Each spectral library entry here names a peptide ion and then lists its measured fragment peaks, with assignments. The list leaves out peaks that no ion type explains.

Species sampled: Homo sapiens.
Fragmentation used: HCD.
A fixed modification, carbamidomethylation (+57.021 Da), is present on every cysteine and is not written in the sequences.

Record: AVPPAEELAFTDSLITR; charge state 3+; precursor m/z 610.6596
120.081 100 imm. F
143.118 58 a2
169.096 8 internal-PA
171.112 27 b2
175.118 24 y1
215.138 7 internal-IT
217.081 8 internal-TD
266.148 8 internal-PPA
276.165 21 y2
389.249 68 y3
395.191 23 internal-PPAE
476.760 6 y8++
502.333 30 y4
524.236 41 internal-PPAEE
589.366 73 y5
704.388 89 y6
805.440 91 y7
807.428 8 b8
830.431 67 y15++
934.494 13 y8-H2O
952.528 46 y8
1023.554 11 y9
Reliability: 0.99

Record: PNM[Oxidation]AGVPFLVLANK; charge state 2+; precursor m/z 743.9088
120.081 10 imm. F
129.102 10 y1-H2O
130.086 3 y1-NH3
147.113 5 y1
184.108 3 a2
212.103 41 b2
244.129 4 y2-NH3
261.156 19 y2
262.087 5 internal-NM[Oxidation]
295.140 4 b3-CH4SO
332.194 19 y3
359.137 25 b3
413.150 3 b4-NH3
430.177 20 b4
445.279 24 y4
470.170 21 b5-NH3
522.269 17 b6-CH4SO
544.348 10 y5
569.240 18 b6-NH3
570.366 3 internal-PFLVL
586.268 34 b6
641.400 9 internal-PFLVLA
901.551 100 y8
1057.650 18 y10
1128.681 20 y11
1276.715 5 b13-CH4SO
Reliability: 0.99

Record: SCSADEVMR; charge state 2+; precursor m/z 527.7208
187.071 2 internal-AD
220.075 8 a2
245.077 1 internal-DE
248.070 17 b2
289.132 2 y2-NH3
306.159 5 y2
317.090 2 b3-H2O
335.102 2 b3
388.128 1 b4-H2O
395.183 4 y7-H2O++
403.145 2 internal-SADE
405.228 7 y3
475.196 2 y8-H2O++
484.202 4 y8++
516.257 1 y4-H2O
534.271 17 y4
649.297 20 y5
720.334 24 y6
789.359 3 y7-H2O
790.343 1 y7-NH3
807.366 100 y7
Reliability: 0.99